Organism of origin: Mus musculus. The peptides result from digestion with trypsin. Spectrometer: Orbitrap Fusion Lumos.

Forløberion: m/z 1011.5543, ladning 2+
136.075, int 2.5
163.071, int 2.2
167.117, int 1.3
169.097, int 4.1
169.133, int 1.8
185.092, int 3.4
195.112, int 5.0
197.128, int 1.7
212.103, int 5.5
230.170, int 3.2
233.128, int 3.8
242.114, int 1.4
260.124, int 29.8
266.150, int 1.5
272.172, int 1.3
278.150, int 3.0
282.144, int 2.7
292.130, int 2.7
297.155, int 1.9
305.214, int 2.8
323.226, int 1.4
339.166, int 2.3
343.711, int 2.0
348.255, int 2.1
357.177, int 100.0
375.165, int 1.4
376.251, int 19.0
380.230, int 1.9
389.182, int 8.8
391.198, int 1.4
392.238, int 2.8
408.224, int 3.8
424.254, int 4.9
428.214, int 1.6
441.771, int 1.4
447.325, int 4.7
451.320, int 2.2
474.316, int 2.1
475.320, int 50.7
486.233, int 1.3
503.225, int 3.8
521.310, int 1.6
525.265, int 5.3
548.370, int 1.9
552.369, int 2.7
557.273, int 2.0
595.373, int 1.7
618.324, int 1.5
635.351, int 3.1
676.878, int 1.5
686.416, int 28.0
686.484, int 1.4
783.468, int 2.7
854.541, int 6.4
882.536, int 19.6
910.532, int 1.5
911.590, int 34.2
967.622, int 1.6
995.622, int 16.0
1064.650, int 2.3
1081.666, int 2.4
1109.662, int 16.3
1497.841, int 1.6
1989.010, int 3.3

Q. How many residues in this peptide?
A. Number of residues: 17.

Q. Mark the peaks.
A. 163.071 [y2] | 260.124 [y3] | 357.177 [y4] | 428.214 [y5] | 525.265 [y6] | 376.251 [b1] | 475.320 [b2] | 686.416 [b4] | 783.468 [b5] | 882.536 [b6] | 995.622 [b7] | 1109.662 [b8] | 1497.841 [b11] | 242.114 [y3-H2O] | 339.166 [y4-H2O] | 348.255 [a1] | 447.325 [a2] | 854.541 [a6] | 967.622 [a7] | 1081.666 [a8] | 167.117 [int. PP-CO] | 169.097 [int. PA] | 169.133 [int. VP-CO] | 185.092 [int. PS] | 195.112 [int. PP] | 197.128 [int. VP] | 212.103 [int. PN] | 266.150 [int. PAP] | 282.144 [int. PPS] | 292.130 [int. YQ] | 297.155 [int. QPA] | 375.165 [int. NPY] | 389.182 [int. PYQ] | 408.224 [int. VPNP] | 424.254 [int. NPVI] | 486.233 [int. PYQP] | 503.225 [int. NPYQ] | 521.310 [int. PNPVI] | 557.273 [int. PYQPA] | 635.351 [int. PNPVIN] | 136.075 [Imm-Y] | 305.214 [whole tag]

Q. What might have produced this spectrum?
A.
#1 (tmtpro)-AVPNPVINPYQPAPPSG, 0.99